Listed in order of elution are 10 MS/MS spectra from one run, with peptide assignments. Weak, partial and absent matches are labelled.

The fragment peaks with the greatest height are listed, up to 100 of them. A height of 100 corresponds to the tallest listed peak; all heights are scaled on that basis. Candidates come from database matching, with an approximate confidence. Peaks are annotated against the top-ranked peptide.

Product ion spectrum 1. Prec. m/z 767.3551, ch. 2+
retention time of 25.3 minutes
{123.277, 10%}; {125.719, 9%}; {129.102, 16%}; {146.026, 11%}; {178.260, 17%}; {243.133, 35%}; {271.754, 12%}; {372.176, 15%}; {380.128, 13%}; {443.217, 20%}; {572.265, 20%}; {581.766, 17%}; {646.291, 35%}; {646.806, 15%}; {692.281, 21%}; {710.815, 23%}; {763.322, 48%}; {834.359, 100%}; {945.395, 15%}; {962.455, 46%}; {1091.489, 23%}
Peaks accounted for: b2 243.133; b3 372.176; b4 443.217; b5 572.265; y10++ 581.766; y11++ 646.291; y5 692.281; y12++ 710.815; y6 763.322; y7 834.359; y8 962.455; y9 1091.489
What it could be: {"LEEAEKAADESE(+57.02)R": "25%", "LEEAEKAADE(+57.02)SER": "25%", "LEEAEKAAD(+57.02)ESER": "20%"}
Same sequence; the site is what is uncertain.

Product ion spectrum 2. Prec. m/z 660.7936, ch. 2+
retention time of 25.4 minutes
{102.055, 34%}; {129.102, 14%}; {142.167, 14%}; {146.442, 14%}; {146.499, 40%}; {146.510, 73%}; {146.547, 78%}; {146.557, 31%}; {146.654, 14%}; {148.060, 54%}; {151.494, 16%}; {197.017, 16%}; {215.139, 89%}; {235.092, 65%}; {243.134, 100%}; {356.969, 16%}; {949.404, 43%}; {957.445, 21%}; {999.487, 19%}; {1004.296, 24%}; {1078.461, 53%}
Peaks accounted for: Imm-E 102.055; y1 148.060; a2 215.139; y2 235.092; b2 243.134; y9 949.404; b9 957.445; y10 1078.461
What it could be: {"LEEAEKAADESE": "90%"}
Formula: C53H85N13O26
Intensity explained: 55%
Bond coverage: 5 of 11
Residues the ladder does not order: L1-E2, A4-D9

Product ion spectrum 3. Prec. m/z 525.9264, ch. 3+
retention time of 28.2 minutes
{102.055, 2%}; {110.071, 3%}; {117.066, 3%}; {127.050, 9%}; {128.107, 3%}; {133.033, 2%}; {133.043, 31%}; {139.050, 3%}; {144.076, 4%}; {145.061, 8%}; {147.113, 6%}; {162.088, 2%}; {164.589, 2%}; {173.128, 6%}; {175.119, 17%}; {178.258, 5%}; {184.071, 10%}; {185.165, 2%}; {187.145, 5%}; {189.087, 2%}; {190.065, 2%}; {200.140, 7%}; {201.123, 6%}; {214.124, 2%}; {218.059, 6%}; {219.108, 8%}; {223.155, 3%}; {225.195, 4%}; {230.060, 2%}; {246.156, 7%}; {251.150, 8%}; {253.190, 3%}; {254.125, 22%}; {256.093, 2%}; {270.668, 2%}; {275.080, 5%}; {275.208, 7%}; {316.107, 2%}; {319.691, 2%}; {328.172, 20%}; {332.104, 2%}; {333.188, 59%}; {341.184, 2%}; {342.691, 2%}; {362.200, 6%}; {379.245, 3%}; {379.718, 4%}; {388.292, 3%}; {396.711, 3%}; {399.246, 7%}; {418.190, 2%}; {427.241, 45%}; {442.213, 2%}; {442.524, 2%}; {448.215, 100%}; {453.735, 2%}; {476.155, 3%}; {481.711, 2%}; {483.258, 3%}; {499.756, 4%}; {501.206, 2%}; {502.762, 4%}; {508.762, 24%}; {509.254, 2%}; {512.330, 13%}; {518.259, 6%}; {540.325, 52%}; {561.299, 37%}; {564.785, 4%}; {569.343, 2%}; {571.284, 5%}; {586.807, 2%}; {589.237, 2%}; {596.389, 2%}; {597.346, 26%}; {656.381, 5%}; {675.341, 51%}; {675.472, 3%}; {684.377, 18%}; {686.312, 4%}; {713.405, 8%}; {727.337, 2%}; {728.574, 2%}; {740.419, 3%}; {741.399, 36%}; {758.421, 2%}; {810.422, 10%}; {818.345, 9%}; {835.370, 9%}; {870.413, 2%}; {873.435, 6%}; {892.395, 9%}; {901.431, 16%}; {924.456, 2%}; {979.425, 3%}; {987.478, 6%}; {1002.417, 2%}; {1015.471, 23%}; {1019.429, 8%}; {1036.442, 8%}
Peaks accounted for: GS-CO internal 117.066; GS-H2O internal 127.050; Imm-C(cam) 133.043; a1 144.076; GS internal 145.061; b2++ 164.589; y1 175.119; GC(+57.02)-CO internal 190.065; b3++ 214.124; GC(+57.02) internal 218.059; y2 246.156; b4++ 270.668; C(+57.02)N internal 275.080; b2 328.172; GC(+57.02)N internal 332.104; y3 333.188; b6++ 342.691; b7-H2O++ 362.200; a3 399.246; y7++ 418.190; b3 427.241; b8-H2O++ 442.213; y4 448.215; a4 512.330; b4 540.325; y5 561.299; b10++ 564.785; b5 597.346; a6 656.381; y6 675.341; b6 684.377; a7 713.405; b7 741.399; y7-NH3 818.345; y7 835.370; a8 873.435; y8 892.395; b8 901.431; y9 979.425; a9 987.478; b9 1015.471; y10-NH3 1019.429; y10 1036.442
What it could be: {"(+57.02)-NRVIGSGC(+57.02)NLDSAR": "75%"}

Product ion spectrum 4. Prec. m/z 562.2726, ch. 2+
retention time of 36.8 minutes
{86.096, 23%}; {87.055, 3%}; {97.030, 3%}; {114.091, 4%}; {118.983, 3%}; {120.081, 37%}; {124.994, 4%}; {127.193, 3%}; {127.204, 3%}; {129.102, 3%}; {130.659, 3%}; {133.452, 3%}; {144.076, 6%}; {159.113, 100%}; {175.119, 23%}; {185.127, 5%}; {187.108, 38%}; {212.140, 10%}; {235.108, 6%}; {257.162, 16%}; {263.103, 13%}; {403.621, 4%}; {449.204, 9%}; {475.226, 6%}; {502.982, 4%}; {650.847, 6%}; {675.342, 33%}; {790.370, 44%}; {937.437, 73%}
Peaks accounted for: Imm-L/I 86.096; Imm-N 87.055; Imm-F 120.081; a2 159.113; y1 175.119; b2 187.108; FD-CO internal 235.108; FD internal 263.103; b4 449.204; y4 475.226; y6 675.342; y7 790.370; y8 937.437
What it could be: {"SVFDISNADR": "99%"}
Formula: C47H74N14O18
Intensity explained: 84%
Bond coverage: 5 of 9
Protein match: Creatine kinase M-type (CKM, P00563)
Species: Oryctolagus cuniculus
Residues the ladder does not order: S1-V2, I5-S6, N7-D9

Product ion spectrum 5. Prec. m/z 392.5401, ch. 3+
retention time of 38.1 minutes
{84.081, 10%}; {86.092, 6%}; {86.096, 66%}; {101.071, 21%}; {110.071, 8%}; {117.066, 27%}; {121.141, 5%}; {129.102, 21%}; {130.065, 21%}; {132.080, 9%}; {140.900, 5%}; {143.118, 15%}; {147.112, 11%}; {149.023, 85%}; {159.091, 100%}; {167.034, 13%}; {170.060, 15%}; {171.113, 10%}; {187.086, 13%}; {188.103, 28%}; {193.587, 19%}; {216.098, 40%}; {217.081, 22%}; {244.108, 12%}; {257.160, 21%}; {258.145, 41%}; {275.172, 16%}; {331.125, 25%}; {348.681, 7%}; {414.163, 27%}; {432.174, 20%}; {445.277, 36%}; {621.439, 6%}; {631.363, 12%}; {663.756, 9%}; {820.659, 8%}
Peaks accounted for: Imm-K-NH3 84.081; Imm-L/I 86.096; Imm-Q 101.071; a1 117.066; y1-H2O 129.102; GI-CO internal 143.118; y1 147.112; Imm-W 159.091; GI internal 171.113; a2 188.103; b2 216.098; DT internal 217.081; WG internal 244.108; y2-H2O 257.160; y2-NH3 258.145; y2 275.172; b3 331.125; b4-H2O 414.163; b4 432.174; y4 445.277; y5 631.363
What it could be: {"(+57.02)-SADTLWGIQK": "70%"}

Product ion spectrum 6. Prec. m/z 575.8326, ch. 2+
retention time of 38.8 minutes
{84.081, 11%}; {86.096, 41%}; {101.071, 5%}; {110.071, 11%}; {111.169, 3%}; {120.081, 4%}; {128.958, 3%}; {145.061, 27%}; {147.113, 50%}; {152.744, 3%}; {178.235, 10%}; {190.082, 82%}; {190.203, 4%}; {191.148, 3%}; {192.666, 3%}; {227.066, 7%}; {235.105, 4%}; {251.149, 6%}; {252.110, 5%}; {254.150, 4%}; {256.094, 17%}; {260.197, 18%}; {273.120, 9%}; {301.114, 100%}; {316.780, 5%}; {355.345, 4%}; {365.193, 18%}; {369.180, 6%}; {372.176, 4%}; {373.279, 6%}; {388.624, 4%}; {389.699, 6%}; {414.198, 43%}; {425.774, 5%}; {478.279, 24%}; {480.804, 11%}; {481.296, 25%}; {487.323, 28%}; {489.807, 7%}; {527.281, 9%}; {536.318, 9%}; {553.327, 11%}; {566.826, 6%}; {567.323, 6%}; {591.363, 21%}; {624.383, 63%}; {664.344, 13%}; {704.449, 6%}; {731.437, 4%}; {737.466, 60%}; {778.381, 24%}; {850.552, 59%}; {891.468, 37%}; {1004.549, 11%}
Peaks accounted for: Imm-K-NH3 84.081; Imm-L/I 86.096; Imm-Q 101.071; Imm-H 110.071; a1 145.061; y1 147.113; IH internal 251.149; HN internal 252.110; y2 260.197; a2 273.120; b2 301.114; IHN internal 365.193; y3 373.279; b6++ 389.699; b3 414.198; y7++ 425.774; LIHN internal 478.279; y8-NH3++ 481.296; y4 487.323; y8++ 489.807; b4 527.281; precursor-H2O++ 566.826; precursor-NH3++ 567.323; y5 624.383; b5 664.344; y6 737.466; b6 778.381; y7 850.552; b7 891.468; b8 1004.549
What it could be: {"(+57.02)-DQLIHNLLK": "75%", "D(+57.02)QLIHNLLK": "15%"}
Same sequence; the site is what is uncertain.

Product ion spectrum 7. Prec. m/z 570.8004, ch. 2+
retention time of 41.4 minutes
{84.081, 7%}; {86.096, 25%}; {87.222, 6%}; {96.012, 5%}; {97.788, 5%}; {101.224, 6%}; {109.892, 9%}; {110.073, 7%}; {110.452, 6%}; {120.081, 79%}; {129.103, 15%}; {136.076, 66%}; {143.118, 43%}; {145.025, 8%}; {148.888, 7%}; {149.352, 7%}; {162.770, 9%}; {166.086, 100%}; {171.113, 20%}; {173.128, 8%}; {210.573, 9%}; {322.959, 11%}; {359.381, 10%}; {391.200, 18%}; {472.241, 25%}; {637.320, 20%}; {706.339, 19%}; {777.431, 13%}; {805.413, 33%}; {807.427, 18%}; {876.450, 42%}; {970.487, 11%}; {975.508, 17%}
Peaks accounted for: Imm-K-NH3 84.081; Imm-L/I 86.096; Imm-F 120.081; Imm-Y 136.076; a2 143.118; y1 166.086; b2 171.113; b4 391.200; KEDV internal 472.241; y5 637.320; y7 807.427; b8 876.450; y8 970.487; b9 975.508
What it could be: {"GLYGIKEDVF": "99%"}
Formula: C54H81N11O16
Intensity explained: 72%
Bond coverage: 6 of 9
Residues the ladder does not order: G1-L2, K6-D8

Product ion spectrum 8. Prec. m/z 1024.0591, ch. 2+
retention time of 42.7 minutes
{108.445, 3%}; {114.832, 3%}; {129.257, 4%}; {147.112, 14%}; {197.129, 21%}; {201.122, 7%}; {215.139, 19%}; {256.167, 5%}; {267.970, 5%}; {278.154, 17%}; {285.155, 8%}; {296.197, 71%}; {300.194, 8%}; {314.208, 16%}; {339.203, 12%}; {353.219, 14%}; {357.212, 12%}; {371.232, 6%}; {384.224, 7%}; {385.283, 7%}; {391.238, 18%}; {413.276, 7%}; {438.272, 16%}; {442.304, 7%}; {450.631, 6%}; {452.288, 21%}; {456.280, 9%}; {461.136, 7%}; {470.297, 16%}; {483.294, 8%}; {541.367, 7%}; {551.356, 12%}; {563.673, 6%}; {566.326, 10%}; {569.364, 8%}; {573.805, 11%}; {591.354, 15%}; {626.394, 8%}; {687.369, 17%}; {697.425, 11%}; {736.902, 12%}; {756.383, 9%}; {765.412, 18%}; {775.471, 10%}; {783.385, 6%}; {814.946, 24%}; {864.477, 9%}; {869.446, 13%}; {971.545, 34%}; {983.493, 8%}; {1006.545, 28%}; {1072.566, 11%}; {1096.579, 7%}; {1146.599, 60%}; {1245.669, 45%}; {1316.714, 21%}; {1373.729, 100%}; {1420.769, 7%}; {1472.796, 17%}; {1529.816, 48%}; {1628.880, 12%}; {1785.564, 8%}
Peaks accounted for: no ion series assigned
What it could be: not identified

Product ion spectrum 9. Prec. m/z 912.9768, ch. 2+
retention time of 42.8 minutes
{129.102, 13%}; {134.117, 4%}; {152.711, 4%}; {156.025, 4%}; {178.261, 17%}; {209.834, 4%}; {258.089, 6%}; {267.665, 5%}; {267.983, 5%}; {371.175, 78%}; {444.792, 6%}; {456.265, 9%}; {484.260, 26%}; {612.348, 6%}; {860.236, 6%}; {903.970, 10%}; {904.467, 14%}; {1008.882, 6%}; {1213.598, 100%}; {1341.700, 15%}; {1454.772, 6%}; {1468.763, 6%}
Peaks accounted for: b2 258.089; b3 371.175; a4 456.265; b4 484.260; b5 612.348; precursor-H2O++ 903.970; precursor-NH3++ 904.467; y10 1213.598; y11 1341.700; y12 1454.772
What it could be: {"C(+57.02)PLLKPW(+15.99)ALTFSYGR": "30%", "C(+57.02)PLLKP(+15.99)WALTFSYGR": "10%"}
Same sequence; the site is what is uncertain.

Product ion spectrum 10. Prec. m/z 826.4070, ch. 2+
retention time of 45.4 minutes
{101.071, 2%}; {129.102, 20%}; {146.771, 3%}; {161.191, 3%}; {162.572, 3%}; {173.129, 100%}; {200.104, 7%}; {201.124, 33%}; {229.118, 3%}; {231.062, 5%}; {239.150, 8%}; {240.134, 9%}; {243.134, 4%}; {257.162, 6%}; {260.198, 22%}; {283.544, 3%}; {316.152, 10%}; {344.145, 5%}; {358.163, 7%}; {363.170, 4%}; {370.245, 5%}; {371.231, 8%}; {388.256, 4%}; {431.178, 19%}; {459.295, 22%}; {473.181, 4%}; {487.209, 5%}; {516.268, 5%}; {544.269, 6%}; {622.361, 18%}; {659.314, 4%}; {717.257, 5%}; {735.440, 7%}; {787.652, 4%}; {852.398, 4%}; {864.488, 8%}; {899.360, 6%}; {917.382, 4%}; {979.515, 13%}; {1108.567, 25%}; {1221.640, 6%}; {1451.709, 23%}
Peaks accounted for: Imm-Q 101.071; a2 173.129; AQ internal 200.104; b2 201.124; ID internal 229.118; DD internal 231.062; LE internal 243.134; QK internal 257.162; y2 260.198; b3 316.152; IDD internal 344.145; DLE internal 358.163; YAQ internal 363.170; y3-H2O 370.245; y3-NH3 371.231; y3 388.256; b4 431.178; y4 459.295; LEDE internal 487.209; a5 516.268; b5 544.269; y5 622.361; y6 735.440; y7 864.488; b8-H2O 899.360; b8 917.382; y8 979.515; y9 1108.567; y10 1221.640; y12 1451.709
What it could be: {"SIDDLEDELYAQKL": "99%"}
Formula: C72H114N16O28
Intensity explained: 85%
Bond coverage: 11 of 13
Residues the ladder does not order: S1-I2, K13-L14

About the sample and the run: The study develops a visible light-driven photocatalytic conversion of tetrazoles into nitrile imines that react with carboxylic acids in water, used to label carboxylic acid residues in proteins. Purified model proteins (bovine serum albumin, aldolase, chymotrypsinogen, glutathione S-transferase) and a control versus probe-treated sample were analysed by mass spectrometry to identify labelled sites. The sample: material: aldolase protein. Digestion was done with trypsin. Fragmentation | HCD.